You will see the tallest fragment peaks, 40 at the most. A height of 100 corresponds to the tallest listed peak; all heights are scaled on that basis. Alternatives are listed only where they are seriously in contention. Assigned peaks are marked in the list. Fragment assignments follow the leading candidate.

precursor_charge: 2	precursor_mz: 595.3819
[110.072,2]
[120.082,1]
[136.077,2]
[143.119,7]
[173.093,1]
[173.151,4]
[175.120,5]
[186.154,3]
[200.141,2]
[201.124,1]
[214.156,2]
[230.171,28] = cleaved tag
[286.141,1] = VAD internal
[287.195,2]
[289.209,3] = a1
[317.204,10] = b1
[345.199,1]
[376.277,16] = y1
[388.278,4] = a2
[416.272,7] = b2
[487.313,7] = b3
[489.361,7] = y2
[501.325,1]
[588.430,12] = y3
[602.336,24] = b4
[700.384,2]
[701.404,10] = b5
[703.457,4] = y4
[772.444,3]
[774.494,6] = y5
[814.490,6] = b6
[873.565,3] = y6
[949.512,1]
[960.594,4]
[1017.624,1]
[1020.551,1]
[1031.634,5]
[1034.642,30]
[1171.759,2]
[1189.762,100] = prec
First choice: (+229.16)-SVADVIK(+229.16) (99%)
Molecular formula: C48[13C]8H98N10[15N]2O15
Calculated monoisotopic mass: 1188.7484 Da
Mass error: +0.7 ppm
Explained intensity: 74%
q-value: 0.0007
Protein's organism: Cupriavidus necator
Order not shown by the fragments: none

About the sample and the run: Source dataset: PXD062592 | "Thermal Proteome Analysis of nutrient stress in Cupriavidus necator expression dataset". The sample was taken from Cupriavidus necator H16. The protein sample was treated with trypsin for digestion. Instrument | Q Exactive. Fragment m/z values are singly charged equivalents where a charge could be assigned, and as recorded otherwise.